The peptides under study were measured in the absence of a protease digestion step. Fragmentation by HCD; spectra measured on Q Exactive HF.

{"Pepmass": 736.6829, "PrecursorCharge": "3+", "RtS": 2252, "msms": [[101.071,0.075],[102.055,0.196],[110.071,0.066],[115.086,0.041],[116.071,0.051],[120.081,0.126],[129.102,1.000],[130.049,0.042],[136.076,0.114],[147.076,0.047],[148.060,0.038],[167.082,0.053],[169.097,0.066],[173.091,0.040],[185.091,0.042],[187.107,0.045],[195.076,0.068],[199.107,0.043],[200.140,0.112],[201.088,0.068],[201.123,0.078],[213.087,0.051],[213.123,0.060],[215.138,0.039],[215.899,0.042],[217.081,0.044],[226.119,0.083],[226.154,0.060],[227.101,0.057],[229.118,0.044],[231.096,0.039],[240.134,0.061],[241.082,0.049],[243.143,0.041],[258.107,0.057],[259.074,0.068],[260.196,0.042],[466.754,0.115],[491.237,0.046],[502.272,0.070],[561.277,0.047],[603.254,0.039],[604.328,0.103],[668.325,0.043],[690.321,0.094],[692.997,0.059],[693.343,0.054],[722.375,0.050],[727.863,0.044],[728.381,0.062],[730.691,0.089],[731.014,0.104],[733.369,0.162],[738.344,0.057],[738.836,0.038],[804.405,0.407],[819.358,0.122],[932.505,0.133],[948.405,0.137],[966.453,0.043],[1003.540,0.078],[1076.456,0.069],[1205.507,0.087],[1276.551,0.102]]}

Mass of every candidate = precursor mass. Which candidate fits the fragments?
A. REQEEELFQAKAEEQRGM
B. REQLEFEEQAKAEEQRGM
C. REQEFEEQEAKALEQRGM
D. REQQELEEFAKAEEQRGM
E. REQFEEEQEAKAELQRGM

Candidate E.

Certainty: confident
Assignments:
- 101.071: imm Q
- 102.055: imm E
- 120.081: imm F
- 466.754: y(8) 2+
- 491.237: y(4)
- 502.272: y(9) 2+
- 561.277: b(4)
- 603.254: b(9) 2+
- 604.328: y(5)
- 690.321: b(5)
- 730.691: precursor-H2O 3+
- 731.014: precursor-NH3 3+
- 733.369: y(6)
- 738.344: b(12) 2+
- 804.405: y(7)
- 819.358: b(6)
- 932.505: y(8)
- 948.405: b(7)
- 1003.540: y(9)
- 1076.456: b(8)
- 1205.507: b(9)
- 1276.551: b(10)